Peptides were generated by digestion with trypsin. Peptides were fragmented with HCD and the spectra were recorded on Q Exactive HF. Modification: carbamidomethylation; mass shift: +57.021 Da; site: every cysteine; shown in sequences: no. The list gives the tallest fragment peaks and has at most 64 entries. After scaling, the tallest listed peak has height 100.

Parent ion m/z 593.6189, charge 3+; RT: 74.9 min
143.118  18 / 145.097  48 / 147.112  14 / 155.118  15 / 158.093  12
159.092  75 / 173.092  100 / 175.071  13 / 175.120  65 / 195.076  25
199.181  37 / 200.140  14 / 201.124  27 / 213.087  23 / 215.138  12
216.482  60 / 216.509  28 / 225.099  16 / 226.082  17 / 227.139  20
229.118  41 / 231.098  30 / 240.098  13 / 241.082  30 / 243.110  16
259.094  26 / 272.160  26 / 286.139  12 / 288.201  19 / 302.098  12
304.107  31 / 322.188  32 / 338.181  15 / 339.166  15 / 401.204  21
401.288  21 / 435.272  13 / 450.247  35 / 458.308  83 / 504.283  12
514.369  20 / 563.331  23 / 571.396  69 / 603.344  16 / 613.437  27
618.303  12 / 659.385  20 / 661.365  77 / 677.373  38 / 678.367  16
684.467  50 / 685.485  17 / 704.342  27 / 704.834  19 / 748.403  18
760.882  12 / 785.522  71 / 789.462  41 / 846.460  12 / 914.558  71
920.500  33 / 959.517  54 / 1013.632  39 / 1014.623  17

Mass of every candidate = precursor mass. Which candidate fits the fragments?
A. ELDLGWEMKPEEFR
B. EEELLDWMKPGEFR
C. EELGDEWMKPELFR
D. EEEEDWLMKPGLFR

The peptide is EELGDEWMKPELFR (C). b and y ions matched in the spectrum: 3 for A, 4 for B, 9 for C and 5 for D.

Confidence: 99%
Ions assigned:
158.093,y1-NH3
159.092,imm(W)
175.120,y1
231.098,a2
241.082,b2-H2O
259.094,b2
286.139,internal LGD
302.098,internal GDE
322.188,y2
435.272,y3
661.365,y5
704.342,y11 2+
760.882,y12 2+
789.462,y6
920.500,y7
Probable co-eluting peptide: TAVETAVLLLR/2 at m/z 593.36, with b2 173.092, b3 272.160, y2 288.201, b4 401.204, y3 401.288, y4 514.369, y5 613.437, y7 785.522, y9 1013.632